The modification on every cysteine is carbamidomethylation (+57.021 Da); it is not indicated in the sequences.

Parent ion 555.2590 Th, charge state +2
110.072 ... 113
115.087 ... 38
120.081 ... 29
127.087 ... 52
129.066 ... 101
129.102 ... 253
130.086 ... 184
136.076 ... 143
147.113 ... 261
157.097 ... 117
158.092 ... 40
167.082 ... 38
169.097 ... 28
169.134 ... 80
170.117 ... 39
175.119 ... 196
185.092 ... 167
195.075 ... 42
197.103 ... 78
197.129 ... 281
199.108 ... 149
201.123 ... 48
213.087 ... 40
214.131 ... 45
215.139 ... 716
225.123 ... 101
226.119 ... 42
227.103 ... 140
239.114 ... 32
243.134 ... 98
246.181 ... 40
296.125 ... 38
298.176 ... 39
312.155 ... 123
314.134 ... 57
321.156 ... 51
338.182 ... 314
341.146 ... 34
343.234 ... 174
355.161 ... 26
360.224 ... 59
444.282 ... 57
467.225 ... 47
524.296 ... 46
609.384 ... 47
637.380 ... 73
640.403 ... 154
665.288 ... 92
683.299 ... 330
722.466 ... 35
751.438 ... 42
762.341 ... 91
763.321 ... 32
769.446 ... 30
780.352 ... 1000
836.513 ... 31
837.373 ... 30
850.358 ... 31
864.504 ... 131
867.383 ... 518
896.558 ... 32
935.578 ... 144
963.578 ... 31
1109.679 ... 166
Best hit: EISPESEYR
Conf.: 99%
Modifications: none | Formula: C47H72N12O19 | Monoisotopic mass: 1108.5037 Da | Precursor error: -0.2 ppm | Cleavages seen: 6 of 8 | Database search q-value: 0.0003 | Order not fixed by the main ion series: E1-I2, E5-S6
Peak labels: 136.08 -> Imm-Y; 157.10 -> SP-28 internal; 158.09 -> y1-17; 167.08 -> SP-18 internal; 175.12 -> y1; 185.09 -> SP internal; 199.11 -> PE-28 internal; 201.12 -> IS internal; 215.14 -> a2; 225.12 -> b2-18; 227.10 -> PE internal; 243.13 -> b2; 296.13 -> SPE-18 internal; 298.18 -> ISP internal; 312.16 -> b3-18; 314.13 -> SPE internal; 321.16 -> y2-17; 338.18 -> y2; 467.23 -> y3; 665.29 -> y5-18; 683.30 -> y5; 762.34 -> y6-18; 763.32 -> y6-17; 780.35 -> y6; 850.36 -> y7-17; 867.38 -> y7

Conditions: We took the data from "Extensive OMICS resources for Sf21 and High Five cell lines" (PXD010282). The study covers Spodoptera frugiperda and Trichoplusia ni. Conditions of this sample: strain: Sf21; material: cells; extract: tryptic peptides, high pH reversed-phase prefractionated; method: MaxQuant Andromeda peak list, HCD FTMS. The peptides come from proteins digested with trypsin. Note that fragments of known charge are reported as if singly charged.